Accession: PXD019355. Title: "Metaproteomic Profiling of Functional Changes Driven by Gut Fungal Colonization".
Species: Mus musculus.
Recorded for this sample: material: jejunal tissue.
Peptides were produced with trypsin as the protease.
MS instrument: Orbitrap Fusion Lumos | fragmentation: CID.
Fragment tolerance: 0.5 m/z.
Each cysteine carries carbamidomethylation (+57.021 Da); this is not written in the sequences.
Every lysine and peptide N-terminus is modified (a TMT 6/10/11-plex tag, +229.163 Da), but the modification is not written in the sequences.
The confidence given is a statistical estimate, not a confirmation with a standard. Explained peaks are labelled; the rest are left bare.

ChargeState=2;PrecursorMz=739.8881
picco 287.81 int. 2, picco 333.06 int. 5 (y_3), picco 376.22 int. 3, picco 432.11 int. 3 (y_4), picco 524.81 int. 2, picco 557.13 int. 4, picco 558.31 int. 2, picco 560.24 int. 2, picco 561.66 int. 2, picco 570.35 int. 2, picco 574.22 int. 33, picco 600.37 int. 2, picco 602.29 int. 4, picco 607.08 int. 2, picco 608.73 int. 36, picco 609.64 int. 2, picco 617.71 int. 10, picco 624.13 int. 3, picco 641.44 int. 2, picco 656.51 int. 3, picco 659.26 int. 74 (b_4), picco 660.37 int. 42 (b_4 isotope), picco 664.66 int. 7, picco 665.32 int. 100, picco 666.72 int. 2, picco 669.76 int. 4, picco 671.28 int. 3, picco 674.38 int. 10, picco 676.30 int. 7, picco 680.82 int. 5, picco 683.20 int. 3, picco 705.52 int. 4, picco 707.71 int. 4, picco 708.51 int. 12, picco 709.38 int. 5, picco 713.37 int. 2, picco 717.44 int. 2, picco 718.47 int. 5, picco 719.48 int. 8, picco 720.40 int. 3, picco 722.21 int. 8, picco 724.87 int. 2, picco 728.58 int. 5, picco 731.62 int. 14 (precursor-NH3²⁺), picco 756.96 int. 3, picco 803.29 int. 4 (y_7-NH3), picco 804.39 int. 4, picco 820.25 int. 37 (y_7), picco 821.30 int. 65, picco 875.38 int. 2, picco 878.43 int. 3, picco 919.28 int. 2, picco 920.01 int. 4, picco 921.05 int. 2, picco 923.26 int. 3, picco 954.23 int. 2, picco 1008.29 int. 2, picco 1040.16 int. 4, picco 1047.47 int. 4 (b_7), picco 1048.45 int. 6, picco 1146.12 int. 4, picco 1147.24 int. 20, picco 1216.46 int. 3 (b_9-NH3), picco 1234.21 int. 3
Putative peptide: ENSVPYQVSLN
ID confidence: 95%
Not ruled out: none found
Mods: only the fixed ones | Elemental formula: C62[13C]4H104N15[15N]O22 | Precursor mass error: +0.1 ppm | Bonds covered: 3 of 10 | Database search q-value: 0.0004